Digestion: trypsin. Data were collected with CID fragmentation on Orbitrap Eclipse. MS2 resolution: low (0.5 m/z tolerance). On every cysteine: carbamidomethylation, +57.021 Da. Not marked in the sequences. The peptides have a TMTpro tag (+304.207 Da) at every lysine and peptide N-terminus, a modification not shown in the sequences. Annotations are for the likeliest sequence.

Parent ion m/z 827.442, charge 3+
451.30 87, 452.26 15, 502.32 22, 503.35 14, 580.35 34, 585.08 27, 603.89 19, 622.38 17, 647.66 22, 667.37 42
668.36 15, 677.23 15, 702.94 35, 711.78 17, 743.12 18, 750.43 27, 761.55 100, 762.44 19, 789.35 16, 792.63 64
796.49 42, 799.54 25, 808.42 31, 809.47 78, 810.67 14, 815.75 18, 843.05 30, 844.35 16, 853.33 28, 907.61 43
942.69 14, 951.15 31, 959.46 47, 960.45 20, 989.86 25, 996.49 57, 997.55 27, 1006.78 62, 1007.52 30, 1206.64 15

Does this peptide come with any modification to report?
No, none to report.

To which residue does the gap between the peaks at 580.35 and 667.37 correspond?
The gap equals 87.02 and corresponds to serine (S), which has a residue mass of 87.03.

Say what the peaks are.
y1: 451.30
y1 isotope: 452.26
y2: 580.35
b9(2+): 603.89
b3: 622.38
b10(2+): 647.66
y3: 667.37
y3 isotope: 668.36
b11-H2O(2+): 702.94
b11(2+): 711.78
y10(2+): 743.12
b12(2+): 761.55
y4: 796.49
b5: 808.42
b13(2+): 843.05
b14(2+): 907.61
b15(2+): 951.15
y5: 959.46
y5 isotope: 960.45
b7: 996.49
b7 isotope: 997.55
b9: 1206.64

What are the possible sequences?
SMVSVSTPISEVYESEK (firm, 99%)

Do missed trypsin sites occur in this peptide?
Count: 0.

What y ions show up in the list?
y1, y2, y3, y4, y5 and y10.